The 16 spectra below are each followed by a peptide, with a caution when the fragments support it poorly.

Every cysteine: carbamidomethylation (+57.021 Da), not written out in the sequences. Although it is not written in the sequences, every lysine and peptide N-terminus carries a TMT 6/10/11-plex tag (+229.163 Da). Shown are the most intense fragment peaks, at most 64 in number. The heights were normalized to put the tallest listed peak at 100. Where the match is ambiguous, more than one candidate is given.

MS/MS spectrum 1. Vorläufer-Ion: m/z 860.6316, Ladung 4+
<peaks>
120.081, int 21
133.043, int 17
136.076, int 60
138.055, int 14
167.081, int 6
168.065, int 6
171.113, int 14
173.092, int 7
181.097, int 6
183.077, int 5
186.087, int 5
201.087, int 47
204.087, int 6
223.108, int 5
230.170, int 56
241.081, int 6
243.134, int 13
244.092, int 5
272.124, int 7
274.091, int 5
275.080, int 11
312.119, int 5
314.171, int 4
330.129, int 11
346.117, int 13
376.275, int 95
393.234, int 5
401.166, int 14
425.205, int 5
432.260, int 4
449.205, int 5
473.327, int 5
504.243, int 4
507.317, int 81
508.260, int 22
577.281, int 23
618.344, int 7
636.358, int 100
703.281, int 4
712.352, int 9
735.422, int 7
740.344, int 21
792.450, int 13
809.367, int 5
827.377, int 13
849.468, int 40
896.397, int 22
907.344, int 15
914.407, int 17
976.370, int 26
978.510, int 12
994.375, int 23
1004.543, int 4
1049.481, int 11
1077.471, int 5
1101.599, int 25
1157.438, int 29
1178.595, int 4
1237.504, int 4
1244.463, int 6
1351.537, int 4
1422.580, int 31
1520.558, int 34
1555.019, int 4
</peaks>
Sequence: YDS(+79.97)YSSYCNAVAEAEIEAEEGGVEMK (very strong)
Fragment annotation: 636.358 y3, 376.275 y1, 507.317 y2, 136.076 imm(Y), 230.170 tag ion, 201.087 internal AE, 849.468 y6, 1520.558 b10, 1422.580 b10-H3PO4, 1157.438 b7-H2O, 994.375 b6-H2O, 577.281 b3-H3PO4, 508.260 b2, 740.344 b4-H3PO4, 914.407 b6-H3PO4, 133.043 imm(C(cam)), 907.344 b5-H2O, 401.166 internal AEAE, 171.113 internal AV, 243.134 internal EI, 346.117 internal CNA, 792.450 y5, 827.377 b5-H3PO4, 978.510 y7, 275.080 internal CN, 330.129 internal EAE, 272.124 internal AEA, 173.092 internal AE-CO, 735.422 y4, 618.344 y3-H2O, 244.092 internal EGG, 186.087 internal NA, 312.119 internal EAE-H2O, 183.077 internal AE-H2O, 393.234 b1, 1077.471 b7-H3PO4, 1178.595 y9, 1351.537 b9-H3PO4, 314.171 internal AEI, 1237.504 b8-H3PO4

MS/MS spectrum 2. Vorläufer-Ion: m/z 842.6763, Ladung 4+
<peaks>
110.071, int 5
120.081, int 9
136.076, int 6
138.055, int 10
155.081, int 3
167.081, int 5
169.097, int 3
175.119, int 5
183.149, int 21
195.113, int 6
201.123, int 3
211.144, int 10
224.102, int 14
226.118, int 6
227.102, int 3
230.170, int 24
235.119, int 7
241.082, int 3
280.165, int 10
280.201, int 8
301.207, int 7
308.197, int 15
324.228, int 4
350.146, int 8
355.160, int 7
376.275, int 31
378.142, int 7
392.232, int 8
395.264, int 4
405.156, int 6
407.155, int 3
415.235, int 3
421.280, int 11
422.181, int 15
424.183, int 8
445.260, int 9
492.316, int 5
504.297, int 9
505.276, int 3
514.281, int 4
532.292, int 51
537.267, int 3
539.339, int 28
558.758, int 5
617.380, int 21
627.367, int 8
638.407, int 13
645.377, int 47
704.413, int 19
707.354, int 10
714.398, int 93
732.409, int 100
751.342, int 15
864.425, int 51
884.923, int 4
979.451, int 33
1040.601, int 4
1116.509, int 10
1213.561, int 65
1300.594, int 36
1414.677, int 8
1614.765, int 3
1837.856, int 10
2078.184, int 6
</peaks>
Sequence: ASGSLSPPILAPLS(+79.97)PGAEISPHDLSLESCR (strong)
Fragment annotation: 732.409 b6, 714.398 b6-H2O, 1213.561 y10, 864.425 y7, 532.292 b4, 645.377 b5, 1300.594 y11, 979.451 y8, 230.170 tag ion, 183.149 internal PI-CO, 617.380 a5, 704.413 a6, 751.342 y6, 308.197 internal PPI, 422.181 y3, 421.280 internal PPIL, 1116.509 y9, 211.144 internal PI, 445.260 b3, 504.297 a4, 350.146 internal PHD, 627.367 b5-H2O, 378.142 internal PLS(+79.97), 355.160 internal PGAE, 301.207 b1, 235.119 internal PH, 195.113 internal PP, 226.118 internal PGA, 405.156 y3-NH3, 175.119 y1, 110.071 imm(H), 492.316 internal PPILA, 558.758 y9++, 324.228 internal PIL, 395.264 internal PILA, 514.281 b4-H2O, 201.123 internal SL, 155.081 internal PG, 169.097 internal AP

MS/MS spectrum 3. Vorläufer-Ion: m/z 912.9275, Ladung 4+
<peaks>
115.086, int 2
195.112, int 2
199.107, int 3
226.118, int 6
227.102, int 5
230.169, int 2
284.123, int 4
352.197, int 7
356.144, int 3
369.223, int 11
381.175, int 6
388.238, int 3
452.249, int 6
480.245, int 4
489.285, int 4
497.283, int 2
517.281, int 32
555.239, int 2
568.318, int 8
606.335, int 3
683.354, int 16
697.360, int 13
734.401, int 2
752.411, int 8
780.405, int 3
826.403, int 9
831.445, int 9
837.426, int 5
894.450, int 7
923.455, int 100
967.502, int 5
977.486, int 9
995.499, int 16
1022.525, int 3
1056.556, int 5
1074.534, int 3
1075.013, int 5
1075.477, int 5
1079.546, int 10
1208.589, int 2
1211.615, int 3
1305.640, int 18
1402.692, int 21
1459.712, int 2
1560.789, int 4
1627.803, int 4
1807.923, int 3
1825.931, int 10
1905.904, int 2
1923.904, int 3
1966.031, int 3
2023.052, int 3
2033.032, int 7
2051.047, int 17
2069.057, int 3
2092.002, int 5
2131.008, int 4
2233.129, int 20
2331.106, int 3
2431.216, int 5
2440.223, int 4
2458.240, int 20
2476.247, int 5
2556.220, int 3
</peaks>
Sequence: GTEPS(+79.97)PGGTPQPSRPVS(+79.97)PAGPPEGVPEEAQPPR (strong); else GTEPS(+79.97)PGGTPQPS(+79.97)RPVSPAGPPEGVPEEAQPPR (very weak)
Fragment annotation, assuming the first: 923.455 y8, 517.281 b3, 1402.692 y13, 2458.240 y24-H3PO4, 2233.129 y22-H3PO4, 1305.640 y12, 683.354 b5-H3PO4, 995.499 b9-H3PO4, 697.360 y6, 369.223 y3, 1079.546 y10, 826.403 y7, 568.318 y5, 894.450 b8-H3PO4, 352.197 y3-NH3, 226.118 internal PQ, 381.175 internal GPPE, 837.426 b7-H3PO4, 227.102 internal EP, 2092.002 b19-H3PO4, 1075.013 b20-H3PO4++, 1627.803 y16, 489.285 a3, 480.245 internal PPEGV, 1560.789 b14-H3PO4, 284.123 internal PEG, 2556.220 y24, 199.107 internal TP, 1022.525 y9, 356.144 internal PEE, 780.405 b6-H3PO4, 388.238 b2, 1923.904 b17-H3PO4, 2331.106 y22, 497.283 y4, 1459.712 y14, 195.112 internal PP, 230.169 tag ion, 1208.589 y11, 555.239 internal PEEAQ

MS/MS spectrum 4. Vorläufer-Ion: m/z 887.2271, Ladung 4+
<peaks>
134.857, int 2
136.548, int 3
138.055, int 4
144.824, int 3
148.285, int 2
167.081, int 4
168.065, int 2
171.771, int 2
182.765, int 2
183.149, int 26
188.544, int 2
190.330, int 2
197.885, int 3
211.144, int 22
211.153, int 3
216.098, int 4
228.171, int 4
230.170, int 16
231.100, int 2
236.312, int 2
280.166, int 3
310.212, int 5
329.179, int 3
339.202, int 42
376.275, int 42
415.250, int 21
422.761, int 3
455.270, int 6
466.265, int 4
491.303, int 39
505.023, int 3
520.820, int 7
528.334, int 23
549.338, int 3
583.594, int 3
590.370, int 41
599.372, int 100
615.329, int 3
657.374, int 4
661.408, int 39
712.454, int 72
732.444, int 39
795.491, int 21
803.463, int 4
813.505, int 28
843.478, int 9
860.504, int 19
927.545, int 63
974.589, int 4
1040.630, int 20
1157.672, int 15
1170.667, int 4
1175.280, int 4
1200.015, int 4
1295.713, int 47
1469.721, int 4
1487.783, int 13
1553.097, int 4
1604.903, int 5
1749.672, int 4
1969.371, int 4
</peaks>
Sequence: NAIAITNISSSDAPLQPLVSS(+79.97)PSLQAAVDK (moderate); else NAIAITNISSSDAPLQPLVS(+79.97)SPSLQAAVDK (very weak)
Fragment annotation, assuming the first: 599.372 b4, 712.454 b5, 927.545 b7, 376.275 y1, 339.202 internal PLQ, 590.370 y3, 661.408 y4, 491.303 y2, 732.444 y5, 813.505 b6, 183.149 internal PL-CO, 528.334 b3, 211.144 internal PL, 795.491 b6-H2O, 415.250 b2, 1040.630 b8, 860.504 y6, 230.170 tag ion, 1157.672 y9, 1487.783 b13, 843.478 y6-NH3, 310.212 internal PLV, 216.098 internal TN, 549.338 internal PLQPL, 329.179 internal ITN

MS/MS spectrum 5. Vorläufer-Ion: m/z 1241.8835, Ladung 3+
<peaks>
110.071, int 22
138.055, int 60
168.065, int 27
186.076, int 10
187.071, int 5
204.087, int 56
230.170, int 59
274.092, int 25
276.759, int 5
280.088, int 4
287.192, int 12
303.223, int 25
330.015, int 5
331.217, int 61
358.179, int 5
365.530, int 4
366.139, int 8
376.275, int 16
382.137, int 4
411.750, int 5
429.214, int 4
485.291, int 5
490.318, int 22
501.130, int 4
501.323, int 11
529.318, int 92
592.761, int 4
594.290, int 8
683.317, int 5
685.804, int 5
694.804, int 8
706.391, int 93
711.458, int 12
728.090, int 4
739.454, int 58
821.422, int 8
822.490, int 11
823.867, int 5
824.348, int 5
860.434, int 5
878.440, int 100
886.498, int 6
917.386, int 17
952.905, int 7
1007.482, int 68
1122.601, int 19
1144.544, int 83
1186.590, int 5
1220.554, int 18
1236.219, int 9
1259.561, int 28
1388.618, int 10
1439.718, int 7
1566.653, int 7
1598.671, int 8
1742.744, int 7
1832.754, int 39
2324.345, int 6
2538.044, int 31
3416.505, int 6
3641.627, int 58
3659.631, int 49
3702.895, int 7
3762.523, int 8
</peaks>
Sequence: TPTPLM(+15.99)ANDSTETSEAGEEEEDHEGDSENK (very strong)
Fragment annotation: 878.440 y6, 706.391 y4, 529.318 b3, 1144.544 y8, 1007.482 y7, 331.217 b1, 230.170 tag ion, 739.454 b5, 1832.754 y14, 2538.044 y21, 1259.561 y9, 303.223 a1, 110.071 imm(H), 490.318 y2, 1122.601 b9-CH4SO, 1220.554 precursor-CH4SO+++, 376.275 y1, 711.458 a5, 501.323 a3, 822.490 b6-CH4SO, 1388.618 y10, 1236.219 precursor-NH3+++, 694.804 y10++, 821.422 y5, 1439.718 b12-CH4SO, 886.498 b6, 685.804 y10-H2O++, 1186.590 b9, 860.434 y6-H2O, 187.071 internal GE, 358.179 internal PLM(+15.99), 429.214 internal PLM(+15.99)A, 382.137 internal EDH

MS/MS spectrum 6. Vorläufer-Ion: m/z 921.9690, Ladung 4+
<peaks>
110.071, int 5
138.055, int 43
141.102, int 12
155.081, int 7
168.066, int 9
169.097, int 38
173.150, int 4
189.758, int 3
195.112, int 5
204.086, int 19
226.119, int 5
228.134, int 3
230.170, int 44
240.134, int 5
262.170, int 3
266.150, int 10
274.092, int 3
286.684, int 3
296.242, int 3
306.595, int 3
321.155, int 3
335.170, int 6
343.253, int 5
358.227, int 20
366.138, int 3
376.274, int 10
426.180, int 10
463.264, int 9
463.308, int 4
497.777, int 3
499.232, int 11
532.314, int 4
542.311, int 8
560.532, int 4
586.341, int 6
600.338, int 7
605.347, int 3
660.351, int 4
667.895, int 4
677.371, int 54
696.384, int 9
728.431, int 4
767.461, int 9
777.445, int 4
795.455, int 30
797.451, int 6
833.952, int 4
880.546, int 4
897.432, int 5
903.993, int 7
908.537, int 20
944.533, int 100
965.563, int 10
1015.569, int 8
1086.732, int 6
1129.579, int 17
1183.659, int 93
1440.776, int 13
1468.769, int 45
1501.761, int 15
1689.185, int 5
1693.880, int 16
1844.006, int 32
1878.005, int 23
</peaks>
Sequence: GAPSPGVLGPHAS(+79.97)EPQLAPPACTPAAPAVPGPPGPR (strong)
Fragment annotation: 944.533 y10, 1183.659 y13, 677.371 y7, 1468.769 b14-H3PO4, 230.170 tag ion, 169.097 internal AP, 795.455 b7, 1878.005 b18-H3PO4, 908.537 b8, 358.227 b2, 1693.880 b16-H3PO4, 141.102 internal AP-CO, 426.180 internal PPAC, 266.150 internal APP, 965.563 b9, 696.384 b6, 767.461 a7, 1015.569 y11, 542.311 b4, 600.338 b11++, 155.081 internal PG, 903.993 b17-H3PO4++, 195.112 internal PP, 110.071 imm(H), 226.119 internal PQ, 240.134 internal PAA, 660.351 y7-NH3, 777.445 b7-H2O, 880.546 a8

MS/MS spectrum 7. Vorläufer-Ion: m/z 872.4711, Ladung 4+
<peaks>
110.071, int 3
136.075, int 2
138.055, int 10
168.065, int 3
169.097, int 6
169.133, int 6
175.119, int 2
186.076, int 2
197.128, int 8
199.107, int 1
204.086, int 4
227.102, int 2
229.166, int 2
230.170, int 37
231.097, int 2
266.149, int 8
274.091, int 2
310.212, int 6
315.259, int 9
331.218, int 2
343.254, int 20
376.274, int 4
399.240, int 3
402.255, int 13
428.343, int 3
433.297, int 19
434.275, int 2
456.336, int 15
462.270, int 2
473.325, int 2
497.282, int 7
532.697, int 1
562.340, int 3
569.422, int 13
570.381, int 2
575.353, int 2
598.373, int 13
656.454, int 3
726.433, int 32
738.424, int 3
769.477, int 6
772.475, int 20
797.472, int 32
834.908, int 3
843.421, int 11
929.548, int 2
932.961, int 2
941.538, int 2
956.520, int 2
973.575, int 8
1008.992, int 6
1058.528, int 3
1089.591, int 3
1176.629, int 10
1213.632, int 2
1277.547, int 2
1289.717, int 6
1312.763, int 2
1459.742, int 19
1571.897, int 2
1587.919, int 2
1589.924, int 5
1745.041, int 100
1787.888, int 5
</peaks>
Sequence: TAPVQAPPAPVIVTETPEPAMTSGVYRPPGAR (strong)
Fragment annotation: 230.170 tag ion, 797.472 b6, 726.433 b5, 1459.742 y14, 598.373 b4, 402.255 b2, 843.421 y16++, 266.149 internal APP, 497.282 y5, 1008.992 y19++, 310.212 internal PVI, 769.477 a6, 834.908 y16-NH3++, 1058.528 y20++, 570.381 a4, 462.270 internal PPAPV, 175.119 y1, 575.353 internal PPAPVI, 136.075 imm(Y), 331.218 b1

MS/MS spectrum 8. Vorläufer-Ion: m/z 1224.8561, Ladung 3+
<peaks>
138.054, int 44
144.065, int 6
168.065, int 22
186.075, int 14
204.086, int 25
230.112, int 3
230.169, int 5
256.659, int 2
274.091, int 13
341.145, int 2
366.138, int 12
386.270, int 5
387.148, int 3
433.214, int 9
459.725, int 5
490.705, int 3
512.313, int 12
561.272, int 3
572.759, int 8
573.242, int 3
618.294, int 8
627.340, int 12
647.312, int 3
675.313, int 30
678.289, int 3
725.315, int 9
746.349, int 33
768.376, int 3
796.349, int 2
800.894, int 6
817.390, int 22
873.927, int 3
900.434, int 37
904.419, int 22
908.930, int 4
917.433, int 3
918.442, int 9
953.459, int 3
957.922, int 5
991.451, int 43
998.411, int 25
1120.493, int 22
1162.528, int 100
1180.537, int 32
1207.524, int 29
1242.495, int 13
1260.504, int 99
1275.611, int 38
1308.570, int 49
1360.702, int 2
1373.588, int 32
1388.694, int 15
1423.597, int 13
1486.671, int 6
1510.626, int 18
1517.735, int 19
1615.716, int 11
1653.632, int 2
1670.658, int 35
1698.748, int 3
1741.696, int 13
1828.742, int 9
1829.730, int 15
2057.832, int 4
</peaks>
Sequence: RGS(+79.97)DASDFDLLETQSACSDTSESSAAGGQGNSR (very strong)
Fragment annotation: 1162.528 b9-H3PO4, 1260.504 b9, 1308.570 y14, 991.451 y11, 1275.611 b10-H3PO4, 900.434 b7-H3PO4, 1670.658 y17, 746.349 y8, 1373.588 b10, 675.313 y7, 1207.524 y13, 998.411 b7, 1120.493 y12, 904.419 y10, 817.390 y9, 1517.735 b12-H3PO4, 1510.626 y16, 1829.730 y19 isotope, 1388.694 b11-H3PO4, 1242.495 b9-H2O, 1423.597 y15, 1741.696 y18, 627.340 b4-H3PO4, 512.313 b3-H3PO4, 1615.716 b12, 433.214 y4, 725.315 b4, 1828.742 y19, 618.294 y6, 1486.671 b11, 230.169 tag ion, 957.922 b15-NH3++, 386.270 b1, 2057.832 y21, 230.112 internal TQ, 1698.748 b13-H2O, 678.289 b10-H2O++, 561.272 y5, 573.242 b8++, 873.927 b14-H3PO4++, 490.705 b7-H2O++, 917.433 b15-H3PO4++, 796.349 b5, 1653.632 y17-NH3, 256.659 b3-H3PO4++

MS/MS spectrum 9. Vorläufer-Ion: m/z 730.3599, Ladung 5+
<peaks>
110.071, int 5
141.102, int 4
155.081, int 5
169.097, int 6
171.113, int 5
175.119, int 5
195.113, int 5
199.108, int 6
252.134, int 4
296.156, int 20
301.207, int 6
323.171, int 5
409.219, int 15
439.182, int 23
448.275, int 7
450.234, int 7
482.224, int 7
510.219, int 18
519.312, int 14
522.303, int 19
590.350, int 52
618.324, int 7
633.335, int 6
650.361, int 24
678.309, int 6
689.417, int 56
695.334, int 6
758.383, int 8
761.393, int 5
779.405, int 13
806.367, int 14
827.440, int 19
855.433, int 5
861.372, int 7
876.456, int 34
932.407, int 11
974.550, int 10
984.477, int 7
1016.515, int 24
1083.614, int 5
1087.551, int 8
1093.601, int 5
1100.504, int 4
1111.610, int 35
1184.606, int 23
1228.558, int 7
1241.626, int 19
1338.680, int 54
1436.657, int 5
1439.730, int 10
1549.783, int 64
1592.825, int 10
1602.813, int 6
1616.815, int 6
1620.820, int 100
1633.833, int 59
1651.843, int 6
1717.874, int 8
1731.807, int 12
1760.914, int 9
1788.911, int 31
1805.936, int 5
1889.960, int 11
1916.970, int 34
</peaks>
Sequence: AFAAVPTSHPPEDAPAQPPTPGPAAS(+79.97)PEQLSFR (very strong)
Fragment annotation: 1620.820 b14, 1549.783 b13, 1633.833 y16-H3PO4, 689.417 b5, 1338.680 y13-H3PO4, 590.350 b4, 1111.610 b9, 876.456 y7, 1916.970 b17, 1788.911 b16, 1016.515 y9-H3PO4, 650.361 y5, 439.182 internal PPED, 1184.606 y11-H3PO4, 1241.626 y12-H3PO4, 522.303 y4, 510.219 internal PPEDA, 409.219 y3, 519.312 b3, 779.405 y6, 1731.807 y16, 1439.730 y14-H3PO4, 974.550 b8, 1592.825 a14, 1760.914 a16, 1087.551 y10-H3PO4, 1717.874 b15, 448.275 b2, 450.234 internal PPTPG, 169.097 internal AP, 301.207 b1, 633.335 y5-NH3, 199.108 internal PT, 1602.813 b14-H2O, 175.119 y1, 1093.601 b9-H2O, 195.113 internal PP, 761.393 y6-H2O, 1083.614 a9, 323.171 internal QPP, 1436.657 y13, 155.081 internal PG, 110.071 imm(H), 171.113 internal AV, 141.102 internal AP-CO, 252.134 internal PGP

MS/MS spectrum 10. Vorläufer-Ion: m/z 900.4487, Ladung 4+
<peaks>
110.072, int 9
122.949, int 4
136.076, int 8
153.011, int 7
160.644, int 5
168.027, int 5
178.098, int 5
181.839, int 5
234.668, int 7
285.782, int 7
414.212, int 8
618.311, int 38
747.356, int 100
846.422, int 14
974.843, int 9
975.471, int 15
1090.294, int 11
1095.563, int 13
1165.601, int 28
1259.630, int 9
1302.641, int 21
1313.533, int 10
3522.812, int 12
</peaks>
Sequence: EMQEVETNLQEVVFDYLHATAYQNTALGR (weak)
Fragment annotation: 747.356 b4, 618.311 b3, 1165.601 y11, 1302.641 y12, 975.471 b6, 846.422 b5, 110.072 imm(H), 136.076 imm(Y), 414.212 internal YLH

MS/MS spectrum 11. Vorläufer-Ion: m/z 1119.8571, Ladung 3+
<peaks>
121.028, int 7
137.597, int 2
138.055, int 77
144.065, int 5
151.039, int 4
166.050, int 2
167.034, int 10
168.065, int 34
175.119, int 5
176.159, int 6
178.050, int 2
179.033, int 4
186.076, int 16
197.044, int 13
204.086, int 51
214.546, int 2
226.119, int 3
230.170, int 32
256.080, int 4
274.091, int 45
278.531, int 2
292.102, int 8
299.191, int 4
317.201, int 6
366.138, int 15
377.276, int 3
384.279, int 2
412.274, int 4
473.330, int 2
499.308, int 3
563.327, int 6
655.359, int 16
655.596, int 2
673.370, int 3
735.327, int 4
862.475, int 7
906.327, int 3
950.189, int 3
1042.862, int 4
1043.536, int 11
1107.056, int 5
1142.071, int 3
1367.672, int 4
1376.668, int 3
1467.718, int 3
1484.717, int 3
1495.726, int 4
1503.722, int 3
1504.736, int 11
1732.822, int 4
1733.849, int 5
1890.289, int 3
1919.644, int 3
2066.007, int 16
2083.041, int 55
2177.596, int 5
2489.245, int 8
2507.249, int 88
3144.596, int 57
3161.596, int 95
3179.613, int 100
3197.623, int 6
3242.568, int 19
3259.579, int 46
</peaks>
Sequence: SLS(+79.97)SS(+79.97)PQAQPPRPAELSDEEVAELFQR (weak); else SLSS(+79.97)S(+79.97)PQAQPPRPAELSDEEVAELFQR (very weak); else S(+79.97)LSSS(+79.97)PQAQPPRPAELSDEEVAELFQR (very weak); else SLS(+79.97)S(+79.97)SPQAQPPRPAELSDEEVAELFQR (very weak)
Fragment annotation, assuming the first: 2507.249 y22, 2083.041 y18, 230.170 tag ion, 2066.007 y18-NH3, 2489.245 y22-H2O, 862.475 y7, 317.201 b1, 563.327 y4, 175.119 y1, 1732.822 y15, 412.274 b2-H2O, 499.308 b3-H3PO4

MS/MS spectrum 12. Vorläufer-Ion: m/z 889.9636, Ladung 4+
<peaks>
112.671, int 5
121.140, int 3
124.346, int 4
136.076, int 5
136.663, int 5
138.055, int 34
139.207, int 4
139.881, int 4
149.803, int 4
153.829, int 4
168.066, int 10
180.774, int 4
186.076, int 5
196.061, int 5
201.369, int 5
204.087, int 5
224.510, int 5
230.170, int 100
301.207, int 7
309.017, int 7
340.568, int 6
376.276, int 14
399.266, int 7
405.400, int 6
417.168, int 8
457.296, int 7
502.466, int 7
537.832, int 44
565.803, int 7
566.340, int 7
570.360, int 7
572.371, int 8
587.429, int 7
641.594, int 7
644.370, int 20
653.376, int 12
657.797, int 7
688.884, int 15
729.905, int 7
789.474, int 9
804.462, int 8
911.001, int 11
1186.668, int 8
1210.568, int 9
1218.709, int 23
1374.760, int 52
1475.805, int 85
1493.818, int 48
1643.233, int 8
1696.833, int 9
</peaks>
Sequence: KVTGTEGSSSTLVDYTSTSSTGGS(+79.97)PVRK (moderate); else KVTGTEGSSSTLVDYTSTS(+79.97)STGGSPVRK (very weak); else KVTGTEGSSSTLVDYTSTSS(+79.97)TGGSPVRK (very weak)
Fragment annotation, assuming the first: 230.170 tag ion, 1475.805 b11-H2O, 1374.760 b10-H2O, 1493.818 b11, 537.832 b6++, 1218.709 b8, 644.370 b9-H2O++, 376.276 y1, 653.376 b9++, 911.001 b14++, 1186.668 y10-H3PO4, 399.266 y5-H3PO4++, 587.429 b1, 566.340 b7++, 136.076 imm(Y)

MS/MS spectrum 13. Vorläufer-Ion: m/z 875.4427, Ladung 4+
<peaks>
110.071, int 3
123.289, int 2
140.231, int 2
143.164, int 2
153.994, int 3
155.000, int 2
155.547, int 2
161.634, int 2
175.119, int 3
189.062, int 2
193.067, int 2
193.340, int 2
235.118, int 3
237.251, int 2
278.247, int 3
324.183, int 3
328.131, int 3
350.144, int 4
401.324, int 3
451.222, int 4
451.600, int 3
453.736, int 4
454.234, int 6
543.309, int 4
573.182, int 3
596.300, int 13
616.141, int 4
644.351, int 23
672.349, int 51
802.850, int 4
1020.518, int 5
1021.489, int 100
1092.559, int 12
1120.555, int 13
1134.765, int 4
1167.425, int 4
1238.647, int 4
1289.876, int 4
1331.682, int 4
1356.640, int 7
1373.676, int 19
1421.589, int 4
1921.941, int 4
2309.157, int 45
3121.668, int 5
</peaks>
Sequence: GAQGEPHDVAPNGPSAGGLAIPQSSSSSSRPPTR (strong)
Fragment annotation: 1021.489 b8, 672.349 b5, 644.351 a5, 1373.676 y13, 1120.555 b9, 596.300 b10++, 1092.559 a9, 1356.640 y13-NH3, 1020.518 y21++, 453.736 b7++, 543.309 b4, 350.144 internal PHD, 175.119 y1, 235.118 internal PH, 110.071 imm(H)

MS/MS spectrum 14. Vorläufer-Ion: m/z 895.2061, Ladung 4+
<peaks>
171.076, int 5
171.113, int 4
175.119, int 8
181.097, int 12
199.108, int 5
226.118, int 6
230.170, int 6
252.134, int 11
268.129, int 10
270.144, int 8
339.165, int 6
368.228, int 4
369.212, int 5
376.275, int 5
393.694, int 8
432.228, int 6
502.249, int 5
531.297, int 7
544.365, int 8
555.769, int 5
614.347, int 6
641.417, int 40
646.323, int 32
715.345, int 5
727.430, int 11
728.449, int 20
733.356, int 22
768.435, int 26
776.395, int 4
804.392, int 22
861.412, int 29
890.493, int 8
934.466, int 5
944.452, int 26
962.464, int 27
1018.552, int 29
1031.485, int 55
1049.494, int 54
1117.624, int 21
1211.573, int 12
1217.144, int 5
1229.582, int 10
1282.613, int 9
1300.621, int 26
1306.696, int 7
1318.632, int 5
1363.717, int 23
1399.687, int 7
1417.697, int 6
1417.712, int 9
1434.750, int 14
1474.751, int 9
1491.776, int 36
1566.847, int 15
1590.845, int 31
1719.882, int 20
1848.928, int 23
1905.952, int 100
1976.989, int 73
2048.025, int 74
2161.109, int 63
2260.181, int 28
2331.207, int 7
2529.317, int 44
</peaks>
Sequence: DSVDSAGTSPTAVLAAGEEVGAGGGPGGGRPGAGTPLR (very strong)
Fragment annotation: 1905.952 y22, 2048.025 y24, 1976.989 y23, 2161.109 y25, 1031.485 b9-H2O, 1049.494 b9, 2529.317 y29, 1491.776 y18, 646.323 b4, 1590.845 y19, 861.412 b7, 2260.181 y26, 962.464 b8, 1300.621 b12-H2O, 768.435 y8, 944.452 b8-H2O, 1363.717 y16, 1848.928 y21, 804.392 b6, 733.356 b5, 1719.882 y20, 1434.750 y17, 181.097 internal PT-H2O, 252.134 internal PTA-H2O, 1229.582 b11-H2O, 1474.751 y18-NH3, 175.119 y1, 270.144 internal PTA, 2331.207 y27, 1306.696 y15, 531.297 b3, 1399.687 b13-H2O, 226.118 internal PGA, 1417.697 b13, 230.170 tag ion, 432.228 b2, 199.108 internal PT, 1318.632 b12, 934.466 a8, 369.212 internal PTAV, 715.345 b5-H2O, 776.395 a6, 171.113 internal AV, 368.228 y3-NH3

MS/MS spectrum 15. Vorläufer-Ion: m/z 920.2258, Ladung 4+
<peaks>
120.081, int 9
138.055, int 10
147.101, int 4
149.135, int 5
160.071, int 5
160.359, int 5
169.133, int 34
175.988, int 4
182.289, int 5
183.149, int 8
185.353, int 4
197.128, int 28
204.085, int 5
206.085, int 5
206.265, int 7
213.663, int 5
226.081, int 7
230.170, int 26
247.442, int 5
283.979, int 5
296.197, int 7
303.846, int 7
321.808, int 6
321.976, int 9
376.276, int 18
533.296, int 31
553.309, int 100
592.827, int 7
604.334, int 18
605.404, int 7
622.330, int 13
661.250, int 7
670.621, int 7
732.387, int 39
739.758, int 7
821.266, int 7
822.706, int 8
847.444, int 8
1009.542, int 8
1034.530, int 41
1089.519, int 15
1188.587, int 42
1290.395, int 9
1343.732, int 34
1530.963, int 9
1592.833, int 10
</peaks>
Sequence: ATMAQNENVVVQPVVAENIPVIPLSDS(+79.97)PPPSR (strong)
Fragment annotation: 553.309 y5, 1188.587 b9, 1034.530 y10-H3PO4, 732.387 b5, 1343.732 y13-H3PO4, 169.133 internal PV-CO, 533.296 b3, 197.128 internal PV, 230.170 tag ion, 604.334 b4, 1089.519 b8, 622.330 y6-H3PO4, 296.197 internal PVV

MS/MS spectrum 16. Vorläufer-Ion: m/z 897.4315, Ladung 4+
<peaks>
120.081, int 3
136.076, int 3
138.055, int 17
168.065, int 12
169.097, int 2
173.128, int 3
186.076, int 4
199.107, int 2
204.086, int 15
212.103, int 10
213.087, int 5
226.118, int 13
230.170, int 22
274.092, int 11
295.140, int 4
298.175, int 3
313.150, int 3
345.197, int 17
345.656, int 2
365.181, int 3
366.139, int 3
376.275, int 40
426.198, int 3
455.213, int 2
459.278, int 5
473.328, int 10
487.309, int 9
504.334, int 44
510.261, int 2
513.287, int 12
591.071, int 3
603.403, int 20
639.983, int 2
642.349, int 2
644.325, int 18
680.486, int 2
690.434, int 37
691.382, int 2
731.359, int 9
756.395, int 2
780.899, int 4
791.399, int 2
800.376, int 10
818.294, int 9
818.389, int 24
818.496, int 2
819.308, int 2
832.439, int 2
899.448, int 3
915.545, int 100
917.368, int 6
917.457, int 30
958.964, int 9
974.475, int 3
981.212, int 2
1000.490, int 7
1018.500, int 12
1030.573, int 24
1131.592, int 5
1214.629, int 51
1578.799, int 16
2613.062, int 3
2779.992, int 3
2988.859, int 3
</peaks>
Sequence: DPAMSSVTLT(+79.97)PPTS(+79.97)PEEVQTVDPQSVQK (moderate); else DPAMSSVTLT(+79.97)PPTSPEEVQT(+79.97)VDPQSVQK (very weak); else DPAMSSVTLT(+79.97)PPT(+79.97)SPEEVQTVDPQSVQK (very weak)
Fragment annotation, assuming the first: 915.545 y6, 1214.629 b10-H3PO4, 504.334 y2, 376.275 y1, 690.434 y4, 917.457 b7, 1030.573 y7, 818.389 b6, 230.170 tag ion, 603.403 y3, 644.325 b4, 345.197 b1, 226.118 internal PQ, 1018.500 b8, 513.287 b3, 800.376 b6-H2O, 487.309 y2-NH3, 731.359 b5, 1000.490 b8-H2O, 213.087 internal DP, 1131.592 b9, 295.140 internal PQS-H2O, 899.448 b7-H2O, 313.150 internal PQS, 199.107 internal PT, 818.496 y5, 455.213 internal PEEV, 169.097 internal PA

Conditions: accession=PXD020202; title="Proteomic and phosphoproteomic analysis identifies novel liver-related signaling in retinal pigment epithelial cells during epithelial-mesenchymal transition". Organism(s): Homo sapiens. The study examines early signaling and protein abundance changes during epithelial-mesenchymal transition of human induced pluripotent stem cell-derived retinal pigment epithelium monolayers. EMT was induced by enzymatic dissociation or by co-treatment with TGF-beta and TNF-alpha, and the proteome and phosphoproteome were measured at 1 hour and 12 hours. Ten samples were multiplexed with TMT 10-plex. Protease: trypsin. The mass spectrometer used for acquisition was Q Exactive. Fragment peaks have been charge-reduced to 1+ wherever their charge could be determined.